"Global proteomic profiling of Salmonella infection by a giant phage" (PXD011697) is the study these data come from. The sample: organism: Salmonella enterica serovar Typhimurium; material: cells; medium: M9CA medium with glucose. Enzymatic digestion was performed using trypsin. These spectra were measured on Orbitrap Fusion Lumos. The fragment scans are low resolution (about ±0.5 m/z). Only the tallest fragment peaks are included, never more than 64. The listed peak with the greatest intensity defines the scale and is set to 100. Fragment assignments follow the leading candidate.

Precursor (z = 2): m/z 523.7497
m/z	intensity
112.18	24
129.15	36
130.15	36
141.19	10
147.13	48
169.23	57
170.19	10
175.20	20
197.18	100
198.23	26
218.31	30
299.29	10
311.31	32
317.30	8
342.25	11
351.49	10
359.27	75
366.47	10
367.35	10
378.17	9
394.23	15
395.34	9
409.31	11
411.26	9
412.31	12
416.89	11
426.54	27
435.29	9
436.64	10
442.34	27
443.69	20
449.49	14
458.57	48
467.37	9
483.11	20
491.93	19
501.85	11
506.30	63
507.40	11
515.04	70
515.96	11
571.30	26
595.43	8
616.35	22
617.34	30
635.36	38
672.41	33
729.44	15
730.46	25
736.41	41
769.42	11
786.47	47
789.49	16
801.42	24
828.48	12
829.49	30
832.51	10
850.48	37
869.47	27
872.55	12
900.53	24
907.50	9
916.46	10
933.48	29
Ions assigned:
- y1, 175.20
- y3, 359.27
- y4, 506.30
- y5, 635.36
- y6, 736.41
- y7, 850.48
- y8, 907.50
- b2, 197.18
- b3, 311.31
- b4, 412.31
- b8, 872.55
- y3-17, 342.25
- b4-18, 394.23
- a1, 112.18
- a2, 169.23
- p-18(2+), 515.04
- y4 isotope, 507.40
Proposed peptide: (+26)-IGNTEM(ox)PSR - 0.75